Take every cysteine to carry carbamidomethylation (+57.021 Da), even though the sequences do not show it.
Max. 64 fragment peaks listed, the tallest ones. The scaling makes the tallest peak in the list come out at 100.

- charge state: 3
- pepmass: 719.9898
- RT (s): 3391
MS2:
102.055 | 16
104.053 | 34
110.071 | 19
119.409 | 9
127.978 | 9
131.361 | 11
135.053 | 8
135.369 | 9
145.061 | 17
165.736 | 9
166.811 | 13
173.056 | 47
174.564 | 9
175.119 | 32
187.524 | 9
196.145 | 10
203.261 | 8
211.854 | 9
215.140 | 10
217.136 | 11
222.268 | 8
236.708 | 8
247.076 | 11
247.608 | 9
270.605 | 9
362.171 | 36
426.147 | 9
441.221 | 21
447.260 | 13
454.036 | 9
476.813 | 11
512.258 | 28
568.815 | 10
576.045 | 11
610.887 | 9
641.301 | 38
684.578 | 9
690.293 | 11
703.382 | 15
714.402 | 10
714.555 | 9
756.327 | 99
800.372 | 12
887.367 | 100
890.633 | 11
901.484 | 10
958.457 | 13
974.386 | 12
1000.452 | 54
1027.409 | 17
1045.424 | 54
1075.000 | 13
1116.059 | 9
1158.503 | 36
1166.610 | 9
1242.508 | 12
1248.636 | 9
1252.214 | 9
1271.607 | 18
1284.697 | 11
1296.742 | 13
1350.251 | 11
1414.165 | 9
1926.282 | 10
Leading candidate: (carb)-EADLDHYSAIIMDEAHER (confidence 99%)
PTMs: carbamylation on the N-terminus
Monoisotopic mass: 2156.9433 Da
Precursor mass error: +2.0 ppm
Precursor neutral mass: 2156.948 Da
Order not fixed by the main ion series: A2-S8, I11-M12, H16-E17
Fragment annotation: 102.055 [immonium E] | 104.053 [immonium M] | 110.071 [immonium H] | 145.061 [a1] | 173.056 [b1] | 175.119 [y1] | 247.076 [MD internal] | 441.221 [y3] | 512.258 [y4] | 641.301 [y5] | 756.327 [y6] | 974.386 [b8] | 1000.452 [y8] | 1027.409 [b9-H2O] | 1045.424 [b9] | 1158.503 [b10]

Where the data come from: Species of origin: Homo sapiens. Recorded for this sample: clinical group: histologically normal; time: adult; material: monocytes; extract: basic reversed-phase peptide fractionation; method: basic reversed-phase fractionation, LTQ Orbitrap Velos; fraction: 20. Proteolysis was carried out with trypsin. Note that fragmentation was by HCD.